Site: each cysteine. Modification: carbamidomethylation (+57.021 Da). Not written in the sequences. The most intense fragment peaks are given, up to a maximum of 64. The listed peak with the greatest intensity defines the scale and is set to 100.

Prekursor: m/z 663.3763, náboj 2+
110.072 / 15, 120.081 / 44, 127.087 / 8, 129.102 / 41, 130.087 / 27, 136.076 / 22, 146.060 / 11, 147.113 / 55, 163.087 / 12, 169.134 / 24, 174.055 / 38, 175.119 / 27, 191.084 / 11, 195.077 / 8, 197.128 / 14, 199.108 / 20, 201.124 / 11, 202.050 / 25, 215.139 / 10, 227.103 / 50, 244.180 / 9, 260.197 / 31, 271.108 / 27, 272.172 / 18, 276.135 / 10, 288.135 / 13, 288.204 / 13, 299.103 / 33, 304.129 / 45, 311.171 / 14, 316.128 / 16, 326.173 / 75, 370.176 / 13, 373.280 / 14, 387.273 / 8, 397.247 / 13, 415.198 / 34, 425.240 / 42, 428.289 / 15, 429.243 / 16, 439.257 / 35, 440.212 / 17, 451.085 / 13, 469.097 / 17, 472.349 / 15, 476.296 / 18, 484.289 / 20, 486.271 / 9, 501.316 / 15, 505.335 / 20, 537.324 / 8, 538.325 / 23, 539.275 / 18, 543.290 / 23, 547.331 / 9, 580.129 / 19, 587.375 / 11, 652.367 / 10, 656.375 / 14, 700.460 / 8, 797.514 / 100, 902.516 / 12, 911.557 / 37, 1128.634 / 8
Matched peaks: 147.113 -> y1; 260.197 -> y2; 373.280 -> y3; 472.349 -> y4; 587.375 -> y5; 700.460 -> y6; 797.514 -> y7; 911.557 -> y8; 316.128 -> b2; 415.198 -> b3; 129.102 -> y1-H2O; 130.087 -> y1-NH3; 191.084 -> a1; 288.135 -> a2; 311.171 -> internal PVN; 326.173 -> internal PLD; 425.240 -> internal PLDV; 440.212 -> internal NPLD; 538.325 -> internal PLDVI
Top candidate: W[+31.9898]PVNPLDVIIK
Assignment confidence: probable, 90%
Formula: C63H100N14O17
Precursor error: -0.8 ppm
Matched intensity: 41%

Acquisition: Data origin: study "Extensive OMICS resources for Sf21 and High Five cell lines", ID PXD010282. Species in the dataset: Spodoptera frugiperda and Trichoplusia ni. Experimental condition: strain: Sf21; material: cells; extract: tryptic peptides, high pH reversed-phase prefractionated; method: MaxQuant Andromeda peak list, HCD FTMS. Digestion enzyme: trypsin. The peak lists were processed by MaxQuant, which moves fragments of known charge to their 1+ m/z.